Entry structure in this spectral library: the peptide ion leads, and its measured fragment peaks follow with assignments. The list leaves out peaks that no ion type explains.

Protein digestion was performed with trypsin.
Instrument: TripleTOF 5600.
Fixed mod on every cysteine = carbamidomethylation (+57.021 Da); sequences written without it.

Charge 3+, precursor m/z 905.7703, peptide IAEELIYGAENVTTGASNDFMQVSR
120.080/58 <imm F>
262.151/53 <y2+>
330.129/19 <AEE internal>
361.215/29 <y3+>
421.175/21 <YGAE internal>
443.215/46 <b4+>
489.281/57 <y4+>
556.296/69 <b5+>
620.312/31 <y5+>
656.795/19 <y12++>
669.382/100 <b6+>
767.378/62 <y6+>
832.456/33 <b7+>
878.403/19 <y16++>
996.445/89 <y8+>
1066.475/27 <y9-NH3+>
1083.482/45 <y9+>
1211.552/65 <y11+>
1212.546/85 <y11+ 13C>
1312.594/79 <y12+>
1544.764/26 <b15-NH3+>
Confidence in the match: 99%